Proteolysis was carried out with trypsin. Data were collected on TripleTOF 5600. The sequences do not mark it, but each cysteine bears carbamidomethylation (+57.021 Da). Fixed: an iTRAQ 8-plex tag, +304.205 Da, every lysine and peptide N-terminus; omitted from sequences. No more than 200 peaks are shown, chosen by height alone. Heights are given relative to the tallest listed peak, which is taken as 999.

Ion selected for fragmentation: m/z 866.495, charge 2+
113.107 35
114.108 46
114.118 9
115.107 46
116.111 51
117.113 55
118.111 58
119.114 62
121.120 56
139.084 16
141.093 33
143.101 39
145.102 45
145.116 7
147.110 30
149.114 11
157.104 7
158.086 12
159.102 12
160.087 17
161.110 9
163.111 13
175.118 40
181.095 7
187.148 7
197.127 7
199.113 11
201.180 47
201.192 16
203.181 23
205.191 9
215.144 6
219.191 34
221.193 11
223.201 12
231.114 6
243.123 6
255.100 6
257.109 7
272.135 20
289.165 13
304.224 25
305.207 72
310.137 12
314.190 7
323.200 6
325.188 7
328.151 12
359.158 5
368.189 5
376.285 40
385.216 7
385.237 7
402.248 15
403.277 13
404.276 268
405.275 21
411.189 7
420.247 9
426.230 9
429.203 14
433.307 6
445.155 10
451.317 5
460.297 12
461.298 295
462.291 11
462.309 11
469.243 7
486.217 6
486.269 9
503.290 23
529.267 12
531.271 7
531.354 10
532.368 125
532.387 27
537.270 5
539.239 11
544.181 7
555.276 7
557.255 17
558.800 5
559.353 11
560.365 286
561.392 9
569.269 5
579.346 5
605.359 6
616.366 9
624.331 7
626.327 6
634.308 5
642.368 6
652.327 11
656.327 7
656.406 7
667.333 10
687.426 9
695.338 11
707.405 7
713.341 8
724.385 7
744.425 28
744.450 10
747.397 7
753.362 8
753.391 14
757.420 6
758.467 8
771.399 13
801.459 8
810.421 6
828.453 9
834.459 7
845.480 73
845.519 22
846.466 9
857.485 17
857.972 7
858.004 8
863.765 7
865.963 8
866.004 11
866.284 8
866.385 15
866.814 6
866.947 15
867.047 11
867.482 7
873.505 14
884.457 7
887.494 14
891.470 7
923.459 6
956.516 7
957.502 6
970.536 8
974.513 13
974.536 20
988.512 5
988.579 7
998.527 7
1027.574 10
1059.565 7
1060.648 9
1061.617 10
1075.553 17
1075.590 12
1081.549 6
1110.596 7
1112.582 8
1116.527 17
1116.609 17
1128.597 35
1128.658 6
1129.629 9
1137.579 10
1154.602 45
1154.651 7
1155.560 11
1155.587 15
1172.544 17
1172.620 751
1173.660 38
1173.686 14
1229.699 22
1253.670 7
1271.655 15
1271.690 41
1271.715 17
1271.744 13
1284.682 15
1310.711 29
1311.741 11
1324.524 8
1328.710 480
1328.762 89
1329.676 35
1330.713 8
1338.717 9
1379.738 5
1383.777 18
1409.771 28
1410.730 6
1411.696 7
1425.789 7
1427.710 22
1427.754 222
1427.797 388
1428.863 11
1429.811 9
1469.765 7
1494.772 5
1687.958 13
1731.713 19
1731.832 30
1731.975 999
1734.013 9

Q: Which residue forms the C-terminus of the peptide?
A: It is arginine (R).

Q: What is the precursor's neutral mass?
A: That works out to 1730.975 Da: (m/z − 1.00728) × 2.

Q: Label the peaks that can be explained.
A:
175.118  y1
289.165  y2
402.248  y3
503.290  y4
616.366  y5
744.425  y7
845.480  y8
974.536  y9
1075.590  y10
1172.620  y11
1271.690  y12
1328.710  y13
404.276  b1
461.298  b2
560.365  b3
758.467  b5
887.494  b6
1116.609  b9
1229.699  b10
272.135  y2-NH3
385.216  y3-NH3
486.269  y4-NH3
828.453  y8-NH3
956.516  y9-H2O
957.502  y9-NH3
1154.602  y11-H2O
1155.587  y11-NH3
1253.670  y12-H2O
1310.711  y13-H2O
970.536  b7-H2O
1027.574  b8-H2O
376.285  a1
433.307  a2
532.368  a3
857.485  precursor-H2O++
857.972  precursor-NH3++
1731.975  precursor
197.127  internal VP
310.137  internal PTE-H2O
328.151  internal PTE
486.217  internal PTETG
557.255  internal PTETGA
113.107  reporter
114.108  reporter
114.118  reporter
115.107  reporter
116.111  reporter
117.113  reporter
118.111  reporter
119.114  reporter
121.120  reporter

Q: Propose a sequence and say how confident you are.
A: VGVPTETGALTLNR
Certainty: 99%

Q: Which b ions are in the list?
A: b1, b2, b3, b5, b6, b9 and b10.

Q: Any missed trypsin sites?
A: There are none.

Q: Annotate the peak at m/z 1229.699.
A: The ion at m/z 1229.699 is b10, corresponding to the first 10 residues (VGVPTETGAL), charge 1+.

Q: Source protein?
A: 3-ketoacyl-CoA thiolase, mitochondrial (Acaa2, Q8BWT1), residues 77 to 90.